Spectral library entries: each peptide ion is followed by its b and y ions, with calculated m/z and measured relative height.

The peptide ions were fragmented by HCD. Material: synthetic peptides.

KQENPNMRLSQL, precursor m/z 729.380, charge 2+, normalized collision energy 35
132.102 3 y(1)
257.161 16 b(2)
260.160 3 y(2)
347.193 5 y(3)
386.203 21 b(3)
460.277 1 y(4)
479.761 3 y(8)^2
499.745 2 b(8)^2
500.246 9 b(4)
556.287 2 b(9)^2
597.299 1 b(5)
599.803 4 b(10)^2
616.378 10 y(5)
663.833 5 b(11)^2
665.333 1 y(11)^2
711.342 4 b(6)
747.418 9 y(6)
842.383 1 b(7)
861.461 10 y(7)
958.514 100 y(8)
998.484 1 b(8)
1072.557 44 y(9)
1198.600 2 b(10)
1201.599 57 y(10)
1329.658 22 y(11)

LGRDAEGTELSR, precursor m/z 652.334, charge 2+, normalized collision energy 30
171.113 7 b(2)
175.119 88 y(1)
262.151 18 y(2)
327.214 33 b(3)
375.235 66 y(3)
442.241 51 b(4)
465.220 17 b(9)^2
504.278 6 y(4)
567.281 7 y(10)^2
595.792 20 y(11)^2
642.321 62 b(6)
662.347 98 y(6)
791.389 35 y(7)
800.390 14 b(8)
862.427 67 y(8)
929.432 100 b(9)
977.453 74 y(9)
1042.516 31 b(10)
1129.548 43 b(11)

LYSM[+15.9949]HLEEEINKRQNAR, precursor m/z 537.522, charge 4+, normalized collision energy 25
175.119 1 y(1)
277.155 9 b(2)
324.644 1 b(5)^2
333.865 1 y(8)^3
364.187 1 b(3)
376.879 1 y(9)^3
381.186 1 b(6)^2
386.730 1 y(6)^2
419.893 1 y(10)^3
443.752 1 y(7)^2
445.707 1 b(7)^2
462.908 1 y(11)^3
488.258 1 y(4)
500.294 2 y(8)^2
500.602 2 y(12)^3
510.229 1 b(8)^2
546.289 6 y(13)^3
553.943 1 b(13)^3
564.815 1 y(9)^2
574.750 1 b(9)^2
595.300 3 y(14)^3
624.311 100 y(15)^3
629.337 4 y(10)^2
648.281 1 b(5)
678.666 47 y(16)^3
688.314 1 b(11)^2
693.858 5 y(11)^2
750.400 2 y(12)^2
818.929 2 y(13)^2
830.412 1 b(13)^2
890.408 1 b(7)
1019.450 1 b(8)
1148.493 1 b(9)